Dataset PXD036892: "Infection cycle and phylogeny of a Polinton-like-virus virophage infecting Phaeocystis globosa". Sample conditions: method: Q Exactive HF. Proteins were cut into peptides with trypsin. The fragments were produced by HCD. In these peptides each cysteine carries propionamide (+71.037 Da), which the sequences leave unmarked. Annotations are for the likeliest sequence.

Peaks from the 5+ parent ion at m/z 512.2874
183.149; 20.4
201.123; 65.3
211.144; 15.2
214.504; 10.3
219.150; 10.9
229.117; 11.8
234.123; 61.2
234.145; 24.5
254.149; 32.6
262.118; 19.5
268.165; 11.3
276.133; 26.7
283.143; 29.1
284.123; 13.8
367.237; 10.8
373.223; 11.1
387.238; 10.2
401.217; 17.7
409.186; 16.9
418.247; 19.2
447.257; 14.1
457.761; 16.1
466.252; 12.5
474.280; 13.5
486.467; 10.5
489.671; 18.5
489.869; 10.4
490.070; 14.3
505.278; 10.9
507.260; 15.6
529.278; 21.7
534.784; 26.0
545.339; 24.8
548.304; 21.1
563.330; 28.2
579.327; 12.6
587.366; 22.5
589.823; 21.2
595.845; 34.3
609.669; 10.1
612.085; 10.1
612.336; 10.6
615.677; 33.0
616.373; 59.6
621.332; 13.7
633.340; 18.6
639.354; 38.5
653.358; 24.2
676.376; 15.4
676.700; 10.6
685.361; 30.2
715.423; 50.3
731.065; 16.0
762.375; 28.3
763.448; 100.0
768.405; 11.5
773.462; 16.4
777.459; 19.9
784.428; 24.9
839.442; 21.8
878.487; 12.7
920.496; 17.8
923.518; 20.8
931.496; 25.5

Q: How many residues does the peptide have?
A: Number of residues: 23.

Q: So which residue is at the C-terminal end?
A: Lysine (K).

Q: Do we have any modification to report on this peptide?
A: No reportable modification.

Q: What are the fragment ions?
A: a2+ = 183.15 | b2+ = 211.14 | y2+ = 234.15 | int. PGV = 254.15 | b3+ = 268.17 | b4+ = 367.24 | int. PGVF = 401.22 | y4+ = 447.26 | y8++ = 466.25 | y22^5 = 489.67 | y22^5 isotope = 489.87 | y22^5 2nd isotope = 490.07 | int. PGVFQ = 529.28 | y9++ = 534.78 | y5+ = 548.30 | int. PIRPD = 579.33 | y16+++ = 615.68 | y17+++ = 639.35 | y6+ = 685.36 | y19+++ = 731.07 | y7+ = 784.43 | b16-H2O++ = 878.49 | y8+ = 931.50

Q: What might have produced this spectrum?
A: LPGVFQAPIRPDVVHFVHTNVSK
ID confidence: 99%